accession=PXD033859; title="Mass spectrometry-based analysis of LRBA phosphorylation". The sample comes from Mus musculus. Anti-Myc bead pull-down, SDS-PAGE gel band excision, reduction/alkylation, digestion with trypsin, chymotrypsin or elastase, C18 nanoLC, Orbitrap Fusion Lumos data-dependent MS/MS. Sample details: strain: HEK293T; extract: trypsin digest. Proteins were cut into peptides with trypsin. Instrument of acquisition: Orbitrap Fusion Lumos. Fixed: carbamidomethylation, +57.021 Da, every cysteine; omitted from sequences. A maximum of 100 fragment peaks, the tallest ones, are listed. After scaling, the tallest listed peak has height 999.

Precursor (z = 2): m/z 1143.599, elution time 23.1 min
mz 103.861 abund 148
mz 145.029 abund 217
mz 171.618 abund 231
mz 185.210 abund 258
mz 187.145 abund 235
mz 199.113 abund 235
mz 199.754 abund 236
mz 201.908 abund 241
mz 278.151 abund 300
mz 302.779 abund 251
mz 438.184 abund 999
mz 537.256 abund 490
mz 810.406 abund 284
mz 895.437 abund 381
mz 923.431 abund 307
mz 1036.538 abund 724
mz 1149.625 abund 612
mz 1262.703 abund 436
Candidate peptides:
* TLLGSHGQELLIEGTSLVCMK: 0.90
Molecular formula: C98H168N26O32S2; Intensity explained: 68%; Backbone bonds with an ion: 7 of 20; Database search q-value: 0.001; Protein: Lipopolysaccharide-responsive and beige-like anchor protein (Lrba, Q9ESE1); Protein's organism: Mus musculus; Neutral mass: 2285.183 Da; Order taken from the database: T1-L10, G14-L17, M20-K21
Assignments: 187.15: a2, 278.15: y2, 438.18: y3, 537.26: y4, 810.41: b16-NH3(2+), 895.44: y8, 1036.54: b10, 1149.63: b11, 1262.70: b12